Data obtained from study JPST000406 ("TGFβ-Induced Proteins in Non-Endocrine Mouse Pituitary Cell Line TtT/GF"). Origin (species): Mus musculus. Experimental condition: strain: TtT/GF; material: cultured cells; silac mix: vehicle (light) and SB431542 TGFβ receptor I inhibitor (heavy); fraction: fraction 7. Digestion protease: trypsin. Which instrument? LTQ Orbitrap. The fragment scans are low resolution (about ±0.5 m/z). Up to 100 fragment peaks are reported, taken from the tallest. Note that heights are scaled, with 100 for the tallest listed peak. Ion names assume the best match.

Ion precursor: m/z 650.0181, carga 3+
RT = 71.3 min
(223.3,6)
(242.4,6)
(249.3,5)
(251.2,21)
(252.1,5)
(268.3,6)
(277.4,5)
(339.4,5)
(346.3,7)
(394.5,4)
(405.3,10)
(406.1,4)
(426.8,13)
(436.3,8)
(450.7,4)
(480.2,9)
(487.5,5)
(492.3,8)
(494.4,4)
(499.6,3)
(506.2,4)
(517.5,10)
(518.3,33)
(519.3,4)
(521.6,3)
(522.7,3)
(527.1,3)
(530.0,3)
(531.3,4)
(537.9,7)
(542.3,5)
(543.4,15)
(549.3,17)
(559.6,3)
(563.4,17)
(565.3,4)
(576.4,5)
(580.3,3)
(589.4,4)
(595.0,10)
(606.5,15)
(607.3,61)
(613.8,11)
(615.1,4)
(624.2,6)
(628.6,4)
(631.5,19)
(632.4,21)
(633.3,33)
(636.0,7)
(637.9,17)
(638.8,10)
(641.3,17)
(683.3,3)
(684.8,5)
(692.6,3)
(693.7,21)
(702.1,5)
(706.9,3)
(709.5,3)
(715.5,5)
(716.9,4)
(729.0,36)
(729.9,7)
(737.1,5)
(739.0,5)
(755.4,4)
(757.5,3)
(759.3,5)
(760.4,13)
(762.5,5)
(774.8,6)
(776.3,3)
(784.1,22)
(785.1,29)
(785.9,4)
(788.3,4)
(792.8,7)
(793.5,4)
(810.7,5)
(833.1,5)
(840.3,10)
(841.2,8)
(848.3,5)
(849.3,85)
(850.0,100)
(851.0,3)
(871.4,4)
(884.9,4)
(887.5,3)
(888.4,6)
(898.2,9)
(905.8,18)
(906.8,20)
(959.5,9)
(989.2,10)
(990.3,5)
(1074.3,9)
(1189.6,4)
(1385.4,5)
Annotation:
b2	251.2
y2	268.3
y3	405.3
y8^2+	480.2
b4	492.3
y4	518.3
y4 13C	519.3
y9^2+	537.9
b5	563.4
b11^2+	595.0
y5	631.5
a6	632.4
y12^2+	693.7
y13^2+	729.0
y6	760.4
y14-H2O^2+	784.1
y15^2+	849.3
y8	959.5
y10	1189.6
ID: HLLQAPVDDAQEILHSR[+6.0201]
Certainty: 99%
Modifications: a heavy SILAC label on R17; Precursor mass error: +2.8 ppm; Backbone bonds with an ion: 11 of 16; Protein match: Protein transport protein Sec23A (Sec23a, Q01405); Organism: Mus musculus